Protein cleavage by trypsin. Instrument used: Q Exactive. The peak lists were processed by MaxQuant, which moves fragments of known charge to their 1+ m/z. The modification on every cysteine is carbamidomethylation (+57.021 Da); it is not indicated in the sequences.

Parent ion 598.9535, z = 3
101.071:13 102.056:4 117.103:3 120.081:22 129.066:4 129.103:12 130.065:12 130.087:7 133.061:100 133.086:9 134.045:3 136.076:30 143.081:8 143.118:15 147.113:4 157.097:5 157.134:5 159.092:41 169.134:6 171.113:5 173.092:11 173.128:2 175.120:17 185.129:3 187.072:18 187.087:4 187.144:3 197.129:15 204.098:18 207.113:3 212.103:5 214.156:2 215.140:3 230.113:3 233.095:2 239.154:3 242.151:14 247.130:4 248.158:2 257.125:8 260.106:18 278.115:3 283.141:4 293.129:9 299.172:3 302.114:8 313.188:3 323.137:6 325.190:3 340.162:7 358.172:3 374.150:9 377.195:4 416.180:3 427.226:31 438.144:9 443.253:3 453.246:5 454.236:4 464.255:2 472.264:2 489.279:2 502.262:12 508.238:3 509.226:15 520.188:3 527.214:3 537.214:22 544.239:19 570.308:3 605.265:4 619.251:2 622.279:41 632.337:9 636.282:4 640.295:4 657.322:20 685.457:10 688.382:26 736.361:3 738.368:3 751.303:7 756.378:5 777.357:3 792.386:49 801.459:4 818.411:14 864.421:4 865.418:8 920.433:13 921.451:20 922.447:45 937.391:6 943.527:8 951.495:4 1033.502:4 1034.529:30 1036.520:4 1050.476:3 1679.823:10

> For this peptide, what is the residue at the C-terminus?
N, that is, asparagine.

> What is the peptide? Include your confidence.
VCNYVN[+0.9840]WIQQTIAAN
Probability: 99%
Competing matches: none

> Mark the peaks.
[(101.071, "Q immonium"), (133.061, "y1"), (136.076, "Y immonium"), (159.092, "W immonium"), (187.072, "y2-NH3"), (204.098, "y2"), (257.125, "y3-H2O"), (260.106, "b2"), (340.162, "int(QQT-H2O)"), (358.172, "int(QQT)"), (374.150, "b3"), (438.144, "int(CNY)"), (520.188, "b4-NH3"), (537.214, "b4"), (619.251, "b5-NH3"), (636.282, "b5"), (751.303, "b6"), (937.391, "b7"), (1050.476, "b8")]

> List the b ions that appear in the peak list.
b2, b3, b4, b5, b6, b7 and b8.

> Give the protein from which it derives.
Trypsin (P00761, Sus scrofa), residues 217 to 231.

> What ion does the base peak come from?
Identity of m/z 133.061: y1 - the last residue (N), charge 1+.